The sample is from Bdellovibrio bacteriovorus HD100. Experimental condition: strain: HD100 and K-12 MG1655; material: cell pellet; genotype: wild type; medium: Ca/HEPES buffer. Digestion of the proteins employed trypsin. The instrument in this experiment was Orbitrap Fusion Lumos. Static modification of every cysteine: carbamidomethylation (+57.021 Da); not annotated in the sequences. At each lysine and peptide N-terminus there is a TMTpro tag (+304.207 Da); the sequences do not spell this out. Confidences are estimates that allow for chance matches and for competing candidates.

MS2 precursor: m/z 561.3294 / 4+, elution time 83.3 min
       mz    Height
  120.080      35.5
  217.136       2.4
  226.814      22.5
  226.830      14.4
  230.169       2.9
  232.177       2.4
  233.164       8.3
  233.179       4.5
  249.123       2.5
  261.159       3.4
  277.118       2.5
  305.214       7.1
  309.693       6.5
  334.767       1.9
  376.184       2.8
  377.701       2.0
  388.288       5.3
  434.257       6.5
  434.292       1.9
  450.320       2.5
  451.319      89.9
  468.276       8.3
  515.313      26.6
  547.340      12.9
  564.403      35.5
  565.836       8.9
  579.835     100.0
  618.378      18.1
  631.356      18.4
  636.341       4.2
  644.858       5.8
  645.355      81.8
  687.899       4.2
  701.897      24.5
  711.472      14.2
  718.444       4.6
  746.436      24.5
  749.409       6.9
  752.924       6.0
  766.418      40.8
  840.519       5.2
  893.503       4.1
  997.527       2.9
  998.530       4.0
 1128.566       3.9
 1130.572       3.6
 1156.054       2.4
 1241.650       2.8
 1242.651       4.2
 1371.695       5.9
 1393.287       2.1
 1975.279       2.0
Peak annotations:
- 451.319: y1 +K
- 564.403: y2 +L
- 711.472: y3 +F
- 840.519: y4 +E
- 468.276: b1 +Y
- 515.313: b3²⁺ +EK
- 579.835: b4²⁺ +E
- 645.355: b5²⁺ +M
- 701.897: b6²⁺ +I
- 766.418: b7²⁺ +E
- 434.292: y1-NH3
- 233.164: int FL-CO
- 249.123: int EF-CO
- 261.159: int FL
- 277.118: int EF
- 120.080: imm. F
- 305.214: cleaved tag
Putative peptide: YEKEMIEFLK
Confidence: almost certain
Mods: only the fixed ones
Elemental formula: C86[13C]21H171N15[15N]6O27S
Error: -0.7 ppm
Matched intensity: 68%
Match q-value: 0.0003
Protein match: ATP synthase subunit alpha (atpA, Q6MGM5)
Location: 458-467
Protein's organism: Bdellovibrio bacteriovorus
Residues whose order the peaks leave open: E2-K3